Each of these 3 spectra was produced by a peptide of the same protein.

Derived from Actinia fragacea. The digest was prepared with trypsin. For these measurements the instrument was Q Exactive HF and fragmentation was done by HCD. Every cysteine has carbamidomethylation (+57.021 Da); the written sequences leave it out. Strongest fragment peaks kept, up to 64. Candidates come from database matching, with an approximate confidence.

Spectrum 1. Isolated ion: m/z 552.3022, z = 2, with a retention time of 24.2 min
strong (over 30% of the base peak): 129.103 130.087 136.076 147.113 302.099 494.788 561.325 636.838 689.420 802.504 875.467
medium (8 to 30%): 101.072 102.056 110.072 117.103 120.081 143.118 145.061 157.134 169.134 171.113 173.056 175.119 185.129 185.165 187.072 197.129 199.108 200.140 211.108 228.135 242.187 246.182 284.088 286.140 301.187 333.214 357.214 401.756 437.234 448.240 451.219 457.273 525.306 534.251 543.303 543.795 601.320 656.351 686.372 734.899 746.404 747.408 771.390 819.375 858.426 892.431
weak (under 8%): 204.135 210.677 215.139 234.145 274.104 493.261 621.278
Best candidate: DGEIKLDSVK [99%]
Assignments: 147.113 y(1) | 246.182 y(2) | 333.214 y(3) | 448.240 y(4) | 561.325 y(5) | 689.420 y(6) | 802.504 y(7) | 401.756 y(7)^2 | 494.788 y(9)^2 | 173.056 b(2) | 302.099 b(3) | 771.390 b(7) | 858.426 b(8) | 129.103 y(1)-18 | 130.087 y(1)-17 | 457.273 y(8)-18^2 | 284.088 b(3)-18 | 145.061 a(2) | 274.104 a(3) | 187.072 int(GE) | 242.187 int(IK) | 357.214 int(KLD) | 102.056 Imm-E

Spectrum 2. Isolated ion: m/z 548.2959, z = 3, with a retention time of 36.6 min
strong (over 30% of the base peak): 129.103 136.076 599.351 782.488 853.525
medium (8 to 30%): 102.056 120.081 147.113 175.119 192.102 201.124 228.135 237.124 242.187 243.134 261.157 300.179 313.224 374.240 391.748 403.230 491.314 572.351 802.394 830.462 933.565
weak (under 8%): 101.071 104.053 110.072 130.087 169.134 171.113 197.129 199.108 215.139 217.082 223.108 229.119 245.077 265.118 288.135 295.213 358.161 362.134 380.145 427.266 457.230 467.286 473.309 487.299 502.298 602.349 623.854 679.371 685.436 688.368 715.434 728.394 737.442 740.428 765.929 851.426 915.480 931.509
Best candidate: ASGKETLDLEPVVER [99%]
Assignments: 175.119 y(1) | 403.230 y(3) | 502.298 y(4) | 599.351 y(5) | 300.179 y(5)^2 | 728.394 y(6) | 237.124 b(5)^2 | 802.394 b(8) | 915.480 b(9) | 102.056 Imm-E
Likely also present: YTDLEVLNK, 2+, precursor 547.79. Ions: 147.113 y(1) | 261.157 y(2) | 265.118 b(2) | 374.240 y(3) | 380.145 b(3) | 473.309 y(4) | 602.349 y(5) | 715.434 y(6) | 830.462 y(7) | 931.509 y(8)

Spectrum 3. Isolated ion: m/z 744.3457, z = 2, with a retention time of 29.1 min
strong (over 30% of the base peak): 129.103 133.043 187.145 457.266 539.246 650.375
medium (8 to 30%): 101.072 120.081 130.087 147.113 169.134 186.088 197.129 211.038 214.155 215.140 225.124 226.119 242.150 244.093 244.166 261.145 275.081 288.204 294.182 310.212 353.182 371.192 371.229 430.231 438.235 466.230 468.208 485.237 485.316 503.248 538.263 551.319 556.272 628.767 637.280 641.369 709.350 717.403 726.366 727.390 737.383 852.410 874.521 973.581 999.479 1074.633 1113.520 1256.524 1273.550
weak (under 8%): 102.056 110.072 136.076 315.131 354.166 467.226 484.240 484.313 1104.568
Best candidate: TICNFDGEKEFK [99%]
Assignments: 147.113 y(1) | 294.182 y(2) | 551.319 y(4) | 737.383 y(6) | 852.410 y(7) | 999.479 y(8) | 1113.520 y(9) | 1273.550 y(10) | 637.280 y(10)^2 | 215.140 b(2) | 129.103 y(1)-18 | 130.087 y(1)-17 | 1256.524 y(10)-17 | 628.767 y(10)-17^2 | 197.129 b(2)-18 | 187.145 a(2) | 102.056 Imm-E | 120.081 Imm-F | 133.043 Imm-C(cam)

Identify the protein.
Myb-like protein X (LOC116293919, A0A6P8HNM3, Actinia tenebrosa).

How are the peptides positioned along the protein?
TICNFDGEKEFK (367-378), DGEIKLDSVK (401-410), ASGKETLDLEPVVER (430-444).

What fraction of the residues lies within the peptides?
The sequence coverage is 37 of 577 residues, equal to 6%.